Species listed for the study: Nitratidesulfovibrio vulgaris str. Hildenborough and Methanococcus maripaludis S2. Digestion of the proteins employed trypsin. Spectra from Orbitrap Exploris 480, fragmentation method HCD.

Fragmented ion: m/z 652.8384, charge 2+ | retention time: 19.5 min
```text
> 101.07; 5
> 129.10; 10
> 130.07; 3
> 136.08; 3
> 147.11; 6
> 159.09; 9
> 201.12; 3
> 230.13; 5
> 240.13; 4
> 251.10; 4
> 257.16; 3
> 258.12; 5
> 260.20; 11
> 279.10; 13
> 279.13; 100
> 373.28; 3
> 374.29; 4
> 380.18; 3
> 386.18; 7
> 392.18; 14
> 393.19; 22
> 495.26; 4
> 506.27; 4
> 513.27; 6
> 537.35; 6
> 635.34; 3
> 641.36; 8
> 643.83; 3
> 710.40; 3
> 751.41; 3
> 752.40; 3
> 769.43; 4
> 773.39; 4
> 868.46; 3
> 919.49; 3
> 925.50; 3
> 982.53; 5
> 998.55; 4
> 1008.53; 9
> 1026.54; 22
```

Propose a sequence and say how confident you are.
WAQKPVTGGTPY (prob. 0.99)

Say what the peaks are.
101.07 is imm. Q, 136.08 is imm. Y, 159.09 is imm. W, 201.12 is VT internal, 230.13 is a2, 257.16 is QK internal, 258.12 is b2, 279.13 is y2, 380.18 is y3, 386.18 is b3, 513.27 is PVTGGT internal, 643.83 is parent-H2O++, 710.40 is b6, 773.39 is y8-H2O, 868.46 is b8, 919.49 is y9, 925.50 is b9, 998.55 is a10, 1008.53 is b10-H2O, 1026.54 is b10

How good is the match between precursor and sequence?
+4.7 ppm, based on a calculated m/z of 652.8353.

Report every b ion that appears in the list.
b2, b3, b6, b8, b9 and b10.

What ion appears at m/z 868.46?
What appears at m/z 868.46 is b8, namely the first 8 residues (WAQKPVTG), charge 1+.

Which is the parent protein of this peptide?
Iron-sulfur cluster-binding protein (DVU_3033, Q726S3, Nitratidesulfovibrio vulgaris), residues 422 to 433.